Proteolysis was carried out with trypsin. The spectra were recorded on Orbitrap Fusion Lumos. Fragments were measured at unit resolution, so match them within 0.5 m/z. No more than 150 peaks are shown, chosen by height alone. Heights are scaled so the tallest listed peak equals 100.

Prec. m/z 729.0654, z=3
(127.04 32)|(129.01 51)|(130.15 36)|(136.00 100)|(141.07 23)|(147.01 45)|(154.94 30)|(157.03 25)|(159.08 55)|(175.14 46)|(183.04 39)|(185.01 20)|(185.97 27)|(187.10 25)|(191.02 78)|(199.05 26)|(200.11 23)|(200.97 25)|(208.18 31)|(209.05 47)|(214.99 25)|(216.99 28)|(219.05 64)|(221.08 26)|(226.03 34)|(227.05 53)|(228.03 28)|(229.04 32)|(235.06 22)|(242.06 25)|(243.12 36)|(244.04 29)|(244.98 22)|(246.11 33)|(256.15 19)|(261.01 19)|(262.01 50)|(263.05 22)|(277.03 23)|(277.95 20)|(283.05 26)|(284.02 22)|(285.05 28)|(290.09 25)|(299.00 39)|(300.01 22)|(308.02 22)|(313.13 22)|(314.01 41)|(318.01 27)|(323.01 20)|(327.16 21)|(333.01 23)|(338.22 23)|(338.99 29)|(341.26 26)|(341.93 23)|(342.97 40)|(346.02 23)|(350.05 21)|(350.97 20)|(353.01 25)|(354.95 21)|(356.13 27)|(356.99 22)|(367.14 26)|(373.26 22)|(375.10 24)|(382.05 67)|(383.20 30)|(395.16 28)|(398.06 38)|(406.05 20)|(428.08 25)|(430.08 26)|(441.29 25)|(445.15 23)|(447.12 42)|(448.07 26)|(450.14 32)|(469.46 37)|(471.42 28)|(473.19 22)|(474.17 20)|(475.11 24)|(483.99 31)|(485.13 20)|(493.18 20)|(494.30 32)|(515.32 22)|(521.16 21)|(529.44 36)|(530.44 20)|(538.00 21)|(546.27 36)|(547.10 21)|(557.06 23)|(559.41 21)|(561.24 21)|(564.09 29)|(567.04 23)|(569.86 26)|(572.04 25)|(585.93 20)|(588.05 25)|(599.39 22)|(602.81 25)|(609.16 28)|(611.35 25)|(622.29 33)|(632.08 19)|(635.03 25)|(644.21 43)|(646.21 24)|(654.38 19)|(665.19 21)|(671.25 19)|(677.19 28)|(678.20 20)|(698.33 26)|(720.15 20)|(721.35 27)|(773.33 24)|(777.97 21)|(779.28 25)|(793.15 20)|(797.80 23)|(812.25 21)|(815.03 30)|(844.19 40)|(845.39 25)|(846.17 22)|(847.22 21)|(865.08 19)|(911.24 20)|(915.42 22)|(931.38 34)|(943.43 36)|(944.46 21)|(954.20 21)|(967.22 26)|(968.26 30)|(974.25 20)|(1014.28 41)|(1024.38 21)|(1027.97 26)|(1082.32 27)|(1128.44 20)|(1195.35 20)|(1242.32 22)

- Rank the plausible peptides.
  M(ox)AYLAGLHANIAVANIVNSVK
Reliability: 99%

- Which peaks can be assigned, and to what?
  [(136.00, "immonium Y"), (191.02, "a2"), (382.05, "b3"), (219.05, "b2"), (129.01, "y1-H2O"), (147.01, "y1"), (447.12, "y4"), (943.43, "y9"), (546.27, "y5"), (622.29, "b12++"), (246.11, "y2"), (483.99, "y14+++"), (430.08, "y4-NH3"), (200.97, "b2-H2O"), (773.33, "y7"), (333.01, "y3"), (944.46, "y9 isotope"), (671.25, "b13++")]

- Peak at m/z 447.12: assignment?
  For m/z 447.12, the assignment is y4: the last 4 residues (NSVK), charge 1+.

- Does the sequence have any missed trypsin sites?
  No missed sites.

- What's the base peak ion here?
  The peak at m/z 136.00 is the ion immonium Y, which here means the immonium ion of tyrosine.

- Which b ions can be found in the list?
  b2, b3, b12 and b13.